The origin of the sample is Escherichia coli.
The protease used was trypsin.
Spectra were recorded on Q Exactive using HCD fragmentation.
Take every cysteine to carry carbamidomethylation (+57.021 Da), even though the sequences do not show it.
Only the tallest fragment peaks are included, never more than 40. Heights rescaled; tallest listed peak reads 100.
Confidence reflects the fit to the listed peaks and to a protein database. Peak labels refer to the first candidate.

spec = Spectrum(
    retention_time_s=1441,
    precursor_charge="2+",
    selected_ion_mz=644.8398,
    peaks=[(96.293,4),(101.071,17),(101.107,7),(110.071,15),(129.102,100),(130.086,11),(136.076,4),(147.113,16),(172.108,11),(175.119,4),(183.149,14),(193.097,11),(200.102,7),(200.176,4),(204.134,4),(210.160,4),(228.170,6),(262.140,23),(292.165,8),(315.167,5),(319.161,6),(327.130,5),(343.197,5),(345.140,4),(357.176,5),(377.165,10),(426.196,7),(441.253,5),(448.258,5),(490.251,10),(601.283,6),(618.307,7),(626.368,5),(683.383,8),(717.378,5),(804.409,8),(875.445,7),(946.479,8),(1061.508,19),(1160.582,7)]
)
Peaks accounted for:
  147.113 y1
  262.140 y2
  377.165 y3
  490.251 y4
  618.307 y5
  717.378 y6
  804.409 y7
  875.445 y8
  946.479 y9
  1061.508 y10
  1160.582 y11
  228.170 b2
  343.197 b3
  129.102 y1-H2O
  130.086 y1-NH3
  601.283 y5-NH3
  210.160 b2-H2O
  101.107 a1
  200.176 a2
  315.167 int(SVQ)
  345.140 int(DAAS)
  357.176 int(QLD)
  101.071 immonium Q
Proposed peptide: KVDAASVQLDDK
Assignment confidence: almost certain
Competing matches: nothing close
PTMs: none; Molecular formula: C54H93N15O21; Calculated monoisotopic mass: 1287.6670 Da; Mass error: -1.5 ppm; Intensity explained: 71%; Bonds covered: 11 of 11; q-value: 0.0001; Source protein: Uncharacterized protein YgiM (ygiM, P0ADU0); Protein positions: 154-165; Species: Escherichia coli; Observed mass: 1287.665 Da; Stretches of unproven order: none